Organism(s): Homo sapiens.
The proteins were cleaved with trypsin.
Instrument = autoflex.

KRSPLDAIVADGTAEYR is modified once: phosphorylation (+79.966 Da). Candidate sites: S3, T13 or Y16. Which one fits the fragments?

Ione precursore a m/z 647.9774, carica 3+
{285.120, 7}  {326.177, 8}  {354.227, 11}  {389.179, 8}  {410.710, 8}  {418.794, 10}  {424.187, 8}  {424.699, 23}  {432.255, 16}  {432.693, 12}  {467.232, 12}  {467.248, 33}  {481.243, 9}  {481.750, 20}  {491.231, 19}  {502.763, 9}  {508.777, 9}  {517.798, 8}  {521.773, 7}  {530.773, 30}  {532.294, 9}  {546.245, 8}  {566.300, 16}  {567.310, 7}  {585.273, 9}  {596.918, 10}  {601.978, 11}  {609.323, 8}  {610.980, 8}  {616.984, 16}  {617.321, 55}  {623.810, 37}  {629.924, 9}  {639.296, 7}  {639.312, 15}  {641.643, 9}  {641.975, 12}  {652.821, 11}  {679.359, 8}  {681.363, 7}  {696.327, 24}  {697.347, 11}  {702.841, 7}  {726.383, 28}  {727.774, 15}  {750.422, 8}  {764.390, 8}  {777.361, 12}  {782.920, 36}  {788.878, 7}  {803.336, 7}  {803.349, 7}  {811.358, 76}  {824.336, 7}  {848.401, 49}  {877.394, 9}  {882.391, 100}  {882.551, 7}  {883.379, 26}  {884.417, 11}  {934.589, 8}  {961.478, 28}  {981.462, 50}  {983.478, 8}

Modification site S3, peptide KRS[+79.9663]PLDAIVADGTAEYR. For y7 at 811.358, y8 at 882.391 and y9 at 981.462, S3 gives a match and placement on T13 gives none. Agreement with y7 at 811.358, y8 at 882.391 and y9 at 981.462 is found for S3 but not for Y16.

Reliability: 0.99
Fragment matches: 354.227 = b3-98, 389.179 = b6^2, 424.699 = b7^2, 432.255 = b8-98^2, 432.693 = y8-18^2, 467.232 = y3, 481.243 = b8^2, 491.231 = y9^2, 521.773 = b9-18^2, 530.773 = b9^2, 566.300 = b10^2, 623.810 = b11^2, 639.312 = y5, 641.975 = prec-18^3, 696.327 = y6, 697.347 = y13^2, 702.841 = b13^2, 750.422 = b7-98, 777.361 = b6, 811.358 = y7, 848.401 = b7, 882.391 = y8, 884.417 = b16^2, 961.478 = b8, 981.462 = y9